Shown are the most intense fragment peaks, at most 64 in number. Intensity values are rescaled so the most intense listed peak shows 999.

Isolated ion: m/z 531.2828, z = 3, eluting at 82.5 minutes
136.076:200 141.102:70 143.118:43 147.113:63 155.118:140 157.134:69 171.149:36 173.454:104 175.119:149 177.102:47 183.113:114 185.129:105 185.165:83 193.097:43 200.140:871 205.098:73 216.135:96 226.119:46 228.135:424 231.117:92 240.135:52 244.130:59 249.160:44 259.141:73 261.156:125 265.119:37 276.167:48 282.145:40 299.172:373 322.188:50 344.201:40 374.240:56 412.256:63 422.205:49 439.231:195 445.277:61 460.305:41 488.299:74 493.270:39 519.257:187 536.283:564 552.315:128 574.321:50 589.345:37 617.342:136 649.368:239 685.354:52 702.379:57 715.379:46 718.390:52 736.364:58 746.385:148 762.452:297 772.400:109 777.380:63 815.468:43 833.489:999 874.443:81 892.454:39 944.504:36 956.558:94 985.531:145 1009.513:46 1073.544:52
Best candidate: FGVSKEEIQEALNK (confidence 90%)
Mods: none
Calculated mass: 1590.8253 Da
Bond coverage: 10 of 13
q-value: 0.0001
Protein match: UDP-N-acetylmuramate--L-alanine ligase (murC, Q8RDQ2)
Residues: 295-308
Neutral mass: 1590.827 Da
Residues whose order the peaks leave open: F1-G2, V3-K5
Fragment annotation: 147.113: y1, 261.156: y2, 374.240: y3, 445.277: y4, 574.321: y5, 702.379: y6, 815.468: y7, 944.504: y8, 1073.544: y9, 205.098: b2, 777.380: b7, 244.130: y2-NH3, 685.354: y6-NH3, 177.102: a2, 276.167: a3

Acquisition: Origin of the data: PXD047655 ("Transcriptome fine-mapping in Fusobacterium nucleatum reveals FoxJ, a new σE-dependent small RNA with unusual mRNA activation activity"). In terms of species, the sample is from Fusobacterium nucleatum subsp. nucleatum ATCC 23726. Sample conditions: strain: ATCC 23726; material: cells; genome: NZ_CP028109.1. The proteins underwent trypsin digestion. Measured on Orbitrap Fusion (HCD).